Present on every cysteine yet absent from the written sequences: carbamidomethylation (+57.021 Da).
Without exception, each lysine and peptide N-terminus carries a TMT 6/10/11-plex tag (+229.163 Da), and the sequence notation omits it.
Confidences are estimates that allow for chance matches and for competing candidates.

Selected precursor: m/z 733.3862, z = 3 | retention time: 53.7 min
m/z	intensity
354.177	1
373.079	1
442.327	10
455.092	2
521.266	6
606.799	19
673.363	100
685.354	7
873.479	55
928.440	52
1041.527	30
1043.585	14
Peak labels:
y7: 673.363
y9: 873.479
b5: 928.440
b6: 1041.527
y11: 1043.585
b2: 442.327
b3: 685.354
internal Y[+79.9663]E: 373.079
Peptide: LVY[+79.9663]ENINGLSIPSASGVR (very likely)
Monoisotopic mass: 2197.1347 Da; Precursor mass error: +0.9 ppm; Backbone bonds with an ion: 7 of 17; Species: Homo sapiens; Observed mass: 2197.137 Da

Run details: The sample analysed here came from Homo sapiens. Recorded for this sample: material: KRAS G12C lung cancer cell lines; genotype: KRAS G12C; extract: phosphotyrosine peptide enrichment (anti-pY-1000 and IMAC). The peptides come from proteins digested with trypsin. The peptides were measured on Q Exactive.